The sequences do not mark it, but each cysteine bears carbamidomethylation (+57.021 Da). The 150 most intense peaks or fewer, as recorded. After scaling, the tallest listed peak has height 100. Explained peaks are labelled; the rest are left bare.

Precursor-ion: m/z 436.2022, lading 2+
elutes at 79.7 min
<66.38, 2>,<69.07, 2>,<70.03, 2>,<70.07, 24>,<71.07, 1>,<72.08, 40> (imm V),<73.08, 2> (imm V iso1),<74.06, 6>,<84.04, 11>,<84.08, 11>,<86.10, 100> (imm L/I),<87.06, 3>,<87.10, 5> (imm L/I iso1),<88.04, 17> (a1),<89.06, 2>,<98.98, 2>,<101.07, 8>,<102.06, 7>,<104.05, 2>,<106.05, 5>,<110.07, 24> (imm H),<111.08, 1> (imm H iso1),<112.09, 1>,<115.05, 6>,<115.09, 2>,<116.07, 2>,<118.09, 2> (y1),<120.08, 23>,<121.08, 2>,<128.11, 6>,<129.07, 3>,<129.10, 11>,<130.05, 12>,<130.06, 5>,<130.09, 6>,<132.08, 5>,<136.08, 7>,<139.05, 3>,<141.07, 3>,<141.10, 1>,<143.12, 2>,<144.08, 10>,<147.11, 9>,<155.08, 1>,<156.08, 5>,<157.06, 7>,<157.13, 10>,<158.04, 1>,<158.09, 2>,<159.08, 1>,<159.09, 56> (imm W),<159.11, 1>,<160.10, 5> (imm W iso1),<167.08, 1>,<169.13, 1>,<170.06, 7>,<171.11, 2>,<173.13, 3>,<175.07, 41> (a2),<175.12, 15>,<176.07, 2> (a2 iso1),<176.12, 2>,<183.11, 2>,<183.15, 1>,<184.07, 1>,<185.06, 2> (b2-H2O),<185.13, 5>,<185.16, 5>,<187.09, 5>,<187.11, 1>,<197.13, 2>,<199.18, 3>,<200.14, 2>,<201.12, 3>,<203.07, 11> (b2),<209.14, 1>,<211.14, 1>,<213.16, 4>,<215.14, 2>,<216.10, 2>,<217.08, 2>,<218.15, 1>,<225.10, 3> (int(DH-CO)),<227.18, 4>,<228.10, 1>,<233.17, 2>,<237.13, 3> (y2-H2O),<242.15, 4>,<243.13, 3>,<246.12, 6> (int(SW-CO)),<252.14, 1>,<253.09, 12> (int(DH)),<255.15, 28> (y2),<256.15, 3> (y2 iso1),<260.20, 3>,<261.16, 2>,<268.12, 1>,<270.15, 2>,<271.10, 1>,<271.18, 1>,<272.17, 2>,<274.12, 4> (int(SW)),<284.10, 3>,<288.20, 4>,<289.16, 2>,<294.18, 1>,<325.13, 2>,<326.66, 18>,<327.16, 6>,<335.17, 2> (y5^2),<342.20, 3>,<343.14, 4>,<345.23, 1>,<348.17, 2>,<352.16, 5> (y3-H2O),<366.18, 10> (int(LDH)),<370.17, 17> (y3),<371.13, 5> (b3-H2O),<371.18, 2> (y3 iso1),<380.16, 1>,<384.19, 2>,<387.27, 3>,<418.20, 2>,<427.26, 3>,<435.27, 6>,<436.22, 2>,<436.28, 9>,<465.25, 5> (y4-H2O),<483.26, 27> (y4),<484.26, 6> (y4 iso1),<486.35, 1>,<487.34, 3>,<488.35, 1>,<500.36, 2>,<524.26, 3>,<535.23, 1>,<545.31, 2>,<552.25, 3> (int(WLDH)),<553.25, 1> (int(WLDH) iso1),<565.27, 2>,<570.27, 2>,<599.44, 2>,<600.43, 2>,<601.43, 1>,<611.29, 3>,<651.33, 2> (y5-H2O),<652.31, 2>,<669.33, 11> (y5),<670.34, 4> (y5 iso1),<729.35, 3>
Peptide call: DSWLDHV - 0.90
Modifications: none
Chemical formula: C39H54N10O13
Error: +3.1 ppm
Matched intensity: 52%
Source protein: Beta-galactosidase (GLB1, P16278)
Residues: 671-677
Measured neutral mass: 870.390 Da

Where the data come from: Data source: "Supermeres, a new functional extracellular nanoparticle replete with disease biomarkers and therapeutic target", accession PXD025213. The sample material stems from Homo sapiens. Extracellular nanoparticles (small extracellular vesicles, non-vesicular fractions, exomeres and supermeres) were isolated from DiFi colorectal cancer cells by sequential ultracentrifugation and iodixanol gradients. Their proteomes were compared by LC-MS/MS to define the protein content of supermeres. The protease here was trypsin. These are HCD spectra acquired on Q Exactive Plus.